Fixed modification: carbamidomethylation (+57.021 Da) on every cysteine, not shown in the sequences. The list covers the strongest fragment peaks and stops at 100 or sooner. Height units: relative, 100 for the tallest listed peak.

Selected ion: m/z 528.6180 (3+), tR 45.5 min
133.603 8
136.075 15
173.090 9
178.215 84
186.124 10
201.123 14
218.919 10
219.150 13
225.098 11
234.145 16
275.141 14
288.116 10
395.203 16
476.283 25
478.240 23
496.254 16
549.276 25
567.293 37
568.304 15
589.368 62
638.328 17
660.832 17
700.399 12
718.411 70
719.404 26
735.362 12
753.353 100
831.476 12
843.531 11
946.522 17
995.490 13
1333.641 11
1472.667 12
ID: HSVATAADLELK(+114.04)SK (confidence 0.99)
Monoisotopic mass: 1582.8315 Da
Mass error: +0.4 ppm
Intensity explained: 62%
From protein: Proteasome adapter and scaffold protein ECM29 (ECPAS, Q5VYK3)
Residues: 274-287
Taxon: Homo sapiens
Precursor neutral mass: 1582.832 Da
Order not shown by the fragments: H1-S2, V3-A4, S13-K14
Fragment ions: 234.145: y2+, 476.283: y3+, 589.368: y4+, 718.411: y5+, 946.522: y7+, 225.098: b2+, 395.203: b4+, 496.254: b5+, 567.293: b6+, 638.328: b7+, 753.353: b8+, 995.490: b10+, 700.399: y5-H2O+, 478.240: b5-H2O+, 549.276: b6-H2O+, 275.141: b6-H2O++

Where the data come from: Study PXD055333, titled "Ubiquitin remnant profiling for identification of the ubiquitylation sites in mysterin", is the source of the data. The analysed material came from Homo sapiens. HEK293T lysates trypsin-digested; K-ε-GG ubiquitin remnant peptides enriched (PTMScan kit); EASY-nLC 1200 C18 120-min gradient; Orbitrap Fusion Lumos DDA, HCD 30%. Recorded for this sample: strain: HEK293T; material: cells; genotype: mysterin RZ finger mutant (H4509A) overexpression; extract: K-ε-GG ubiquitin remnant peptide enrichment. The digesting enzyme was trypsin. Spectra were acquired by HCD fragmentation; the instrument was Orbitrap Fusion Lumos.